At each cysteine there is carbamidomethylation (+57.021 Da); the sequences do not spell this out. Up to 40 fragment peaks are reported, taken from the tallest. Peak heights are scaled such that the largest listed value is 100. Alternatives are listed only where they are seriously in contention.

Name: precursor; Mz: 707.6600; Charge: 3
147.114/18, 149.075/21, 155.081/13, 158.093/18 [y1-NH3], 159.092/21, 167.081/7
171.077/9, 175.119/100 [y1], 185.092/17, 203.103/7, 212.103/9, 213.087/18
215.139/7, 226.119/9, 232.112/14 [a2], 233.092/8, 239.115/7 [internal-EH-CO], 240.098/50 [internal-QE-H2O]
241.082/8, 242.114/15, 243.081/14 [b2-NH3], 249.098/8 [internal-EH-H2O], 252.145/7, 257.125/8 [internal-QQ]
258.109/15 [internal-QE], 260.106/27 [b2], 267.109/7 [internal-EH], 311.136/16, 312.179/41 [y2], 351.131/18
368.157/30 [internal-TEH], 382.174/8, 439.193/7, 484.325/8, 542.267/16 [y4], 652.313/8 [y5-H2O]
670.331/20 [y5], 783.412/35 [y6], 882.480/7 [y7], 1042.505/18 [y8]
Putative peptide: MQEQQQAAYCVIQTEHR picked at isotope +1 (prob. 85%)
Mods: only the fixed ones
Molecular formula: C87H138N28O30S2
Theoretical neutral mass: 2118.9575 Da
Explained intensity: 64%
From protein: Solute carrier family 13 member 2 (SLC13A2, Q13183)
Species: Homo sapiens
Neutral mass: 2119.958 Da (M+1 peak)

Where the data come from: The sample under study is from Homo sapiens. Recorded for this sample: material: urinary exosomes. Digestion was done with trypsin. Ion dissociation was performed by HCD.